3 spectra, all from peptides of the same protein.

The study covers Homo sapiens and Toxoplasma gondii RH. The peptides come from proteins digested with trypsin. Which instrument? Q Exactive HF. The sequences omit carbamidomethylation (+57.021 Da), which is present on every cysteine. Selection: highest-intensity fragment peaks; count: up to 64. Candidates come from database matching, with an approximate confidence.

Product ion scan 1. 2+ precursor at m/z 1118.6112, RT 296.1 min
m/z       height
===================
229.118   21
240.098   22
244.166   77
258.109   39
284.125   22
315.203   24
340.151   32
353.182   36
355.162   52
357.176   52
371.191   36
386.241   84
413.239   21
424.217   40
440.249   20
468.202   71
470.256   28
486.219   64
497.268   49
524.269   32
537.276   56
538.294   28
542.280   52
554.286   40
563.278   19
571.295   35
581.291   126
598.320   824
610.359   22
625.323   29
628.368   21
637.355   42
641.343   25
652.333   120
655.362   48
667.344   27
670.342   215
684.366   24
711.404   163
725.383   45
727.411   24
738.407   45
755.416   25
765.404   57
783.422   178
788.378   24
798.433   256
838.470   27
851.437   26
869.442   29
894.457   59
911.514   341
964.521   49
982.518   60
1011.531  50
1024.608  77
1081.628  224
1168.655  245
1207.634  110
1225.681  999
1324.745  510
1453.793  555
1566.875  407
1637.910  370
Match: EVEQLALEVGSGILSLPDAAPK, 99%
Peak assignments:
229.118 b2
240.098 internal EQ-H2O
244.166 y2
258.109 internal EQ
284.125 internal PDA
315.203 y3
340.151 b3-H2O
353.182 internal EQL-H2O
355.162 internal PDAA
357.176 internal VEQ
371.191 internal EQL
386.241 y4
413.239 internal ALEV
486.219 b4
581.291 b5-H2O
598.320 y6
652.333 b6-H2O
670.342 b6
711.404 y7
783.422 b7
798.433 y8
894.457 b8-H2O
911.514 y9
1011.531 b9
1024.608 y10
1081.628 y11
1168.655 y12
1225.681 y13
1324.745 y14
1453.793 y15
1566.875 y16
1637.910 y17

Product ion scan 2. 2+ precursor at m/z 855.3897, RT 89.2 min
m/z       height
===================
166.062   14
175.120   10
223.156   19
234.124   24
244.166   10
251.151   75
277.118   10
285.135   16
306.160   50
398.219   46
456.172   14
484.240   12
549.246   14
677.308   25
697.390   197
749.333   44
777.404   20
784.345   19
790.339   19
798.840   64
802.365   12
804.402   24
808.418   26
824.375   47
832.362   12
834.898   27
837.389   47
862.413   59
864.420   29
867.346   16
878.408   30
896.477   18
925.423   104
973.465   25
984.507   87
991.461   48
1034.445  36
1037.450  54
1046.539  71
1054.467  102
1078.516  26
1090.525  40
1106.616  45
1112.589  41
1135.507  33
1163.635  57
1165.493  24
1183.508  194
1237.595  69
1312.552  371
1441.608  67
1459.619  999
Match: LHFEEETFQQDMR, 99%
Peak assignments:
175.120 y1
223.156 a2
251.151 b2
277.118 internal FE
285.135 internal HF
306.160 y2
398.219 b3
549.246 y4
677.308 y5
798.840 y12++
824.375 y6
925.423 y7
1054.467 y8
1165.493 y9-H2O
1183.508 y9
1312.552 y10
1441.608 y11-H2O
1459.619 y11

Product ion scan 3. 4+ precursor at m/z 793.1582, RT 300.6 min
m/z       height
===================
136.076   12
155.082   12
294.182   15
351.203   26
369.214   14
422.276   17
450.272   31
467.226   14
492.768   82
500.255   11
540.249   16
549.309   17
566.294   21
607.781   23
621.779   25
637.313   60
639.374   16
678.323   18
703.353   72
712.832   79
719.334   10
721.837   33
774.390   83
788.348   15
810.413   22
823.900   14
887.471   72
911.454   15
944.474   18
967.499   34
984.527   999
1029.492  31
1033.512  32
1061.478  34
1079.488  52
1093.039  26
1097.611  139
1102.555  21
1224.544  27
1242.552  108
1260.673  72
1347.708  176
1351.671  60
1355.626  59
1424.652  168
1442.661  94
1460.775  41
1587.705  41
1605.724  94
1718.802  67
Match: GPLTVPSMALHPEDTYLSYLPLAHVYER, 99%
Peak assignments:
136.076 immonium Y
155.082 b2
351.203 b4-H2O
369.214 b4
450.272 b5-H2O
467.226 y3
492.768 y8++
500.255 internal PSMAL
549.309 y9++
566.294 y4
637.313 internal PSMALH
703.353 y5
774.390 y6
887.471 y7
967.499 y8-NH3
984.527 y8
1033.512 y17++
1093.039 y18-H2O++
1097.611 y9
1260.673 y10
1347.708 y11
1351.671 y23++

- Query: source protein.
  Long-chain fatty acid CoA ligase, putative (BN1205_103635, V4YTZ2, Toxoplasma gondii).

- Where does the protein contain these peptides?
  EVEQLALEVGSGILSLPDAAPK (89-110), LHFEEETFQQDMR (111-123), GPLTVPSMALHPEDTYLSYLPLAHVYER (346-373).

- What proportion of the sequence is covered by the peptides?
  The peptides include 63 of the 758 residues of the protein (8%).